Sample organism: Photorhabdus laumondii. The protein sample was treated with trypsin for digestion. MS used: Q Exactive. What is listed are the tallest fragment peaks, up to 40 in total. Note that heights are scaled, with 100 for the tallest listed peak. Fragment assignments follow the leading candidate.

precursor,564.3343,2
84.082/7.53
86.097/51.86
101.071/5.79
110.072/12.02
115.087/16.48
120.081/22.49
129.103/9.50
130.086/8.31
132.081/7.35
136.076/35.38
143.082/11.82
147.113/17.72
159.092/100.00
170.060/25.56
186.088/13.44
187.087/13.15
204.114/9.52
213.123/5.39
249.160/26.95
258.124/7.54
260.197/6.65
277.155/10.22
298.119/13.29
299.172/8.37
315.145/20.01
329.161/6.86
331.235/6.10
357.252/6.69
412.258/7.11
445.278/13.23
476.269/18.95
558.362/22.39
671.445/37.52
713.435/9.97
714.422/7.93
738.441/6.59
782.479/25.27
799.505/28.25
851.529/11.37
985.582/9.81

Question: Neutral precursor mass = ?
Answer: Neutral mass: 1126.654 Da; formula: (m/z − 1.00728) × 2.

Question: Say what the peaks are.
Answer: 147.113: y1; 260.197: y2; 331.235: y3; 445.278: y4; 558.362: y5; 671.445: y6; 799.505: y7; 985.582: y8; 143.082: b2; 329.161: b3; 129.103: y1-H2O; 130.086: y1-NH3; 782.479: y7-NH3; 115.087: a2; 186.088: int. NA; 258.124: int. AW; 299.172: int. LNA; 315.145: int. WQ; 412.258: int. ILNA; 84.082: immonium K-NH3; 86.097: immonium L/I; 101.071: immonium Q; 159.092: immonium W

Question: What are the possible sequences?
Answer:
1. AAWQILNALK, 99%

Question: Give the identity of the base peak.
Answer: The signal at m/z 159.092 is annotated immonium W: the immonium ion of tryptophan.